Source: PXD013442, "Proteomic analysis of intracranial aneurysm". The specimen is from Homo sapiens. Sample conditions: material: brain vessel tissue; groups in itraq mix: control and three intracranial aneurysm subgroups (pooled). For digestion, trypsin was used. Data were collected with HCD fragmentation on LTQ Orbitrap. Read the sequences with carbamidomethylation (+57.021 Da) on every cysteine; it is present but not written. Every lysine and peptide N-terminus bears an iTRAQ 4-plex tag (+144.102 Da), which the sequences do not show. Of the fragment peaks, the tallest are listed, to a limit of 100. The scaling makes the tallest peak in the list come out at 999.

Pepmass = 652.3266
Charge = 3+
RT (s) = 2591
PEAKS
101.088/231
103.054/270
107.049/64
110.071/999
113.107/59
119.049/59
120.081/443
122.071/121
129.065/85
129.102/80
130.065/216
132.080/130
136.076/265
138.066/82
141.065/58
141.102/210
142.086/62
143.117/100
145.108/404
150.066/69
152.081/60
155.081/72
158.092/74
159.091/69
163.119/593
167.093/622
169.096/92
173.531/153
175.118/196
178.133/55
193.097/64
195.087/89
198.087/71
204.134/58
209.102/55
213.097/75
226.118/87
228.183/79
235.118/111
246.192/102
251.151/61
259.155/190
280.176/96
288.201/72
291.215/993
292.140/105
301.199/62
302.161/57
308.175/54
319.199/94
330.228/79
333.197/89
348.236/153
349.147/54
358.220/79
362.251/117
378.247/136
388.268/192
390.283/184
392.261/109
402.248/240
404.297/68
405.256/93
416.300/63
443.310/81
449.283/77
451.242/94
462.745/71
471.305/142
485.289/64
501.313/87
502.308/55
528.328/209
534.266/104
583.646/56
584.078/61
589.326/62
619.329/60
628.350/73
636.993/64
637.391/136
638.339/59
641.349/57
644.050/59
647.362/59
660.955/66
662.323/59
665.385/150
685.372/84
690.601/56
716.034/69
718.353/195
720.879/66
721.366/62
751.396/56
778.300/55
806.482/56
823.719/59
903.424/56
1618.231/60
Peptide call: NVLGHMQQGGAPSPFDR, probability 0.99
PTMs: only the fixed ones | Molecular formula: C81[13C]3H131N26[15N]O25S | Calculated monoisotopic mass: 1953.9601 Da | Error: -1.1 ppm | Matched intensity: 29% | Backbone bonds with an ion: 10 of 16 | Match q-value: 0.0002 | Protein's organism: Homo sapiens | Measured neutral mass: 1953.958 Da | Order not shown by the fragments: M6-Q7, G9-A11, P12-S13, P14-D16
Peaks accounted for: immonium H (110.071) | immonium F (120.081) | intact tag (145.108) | y1-NH3 (158.092) | y1 (175.118) | internal GAP (226.118) | b1 (259.155) | a2 (330.228) | b5^2 (333.197) | b2 (358.220) | a3 (443.310) | b7^2 (462.745) | b3 (471.305) | b4 (528.328) | y4 (534.266) | a5 (637.391) | b5 (665.385) | y6 (718.353) | y9 (903.424)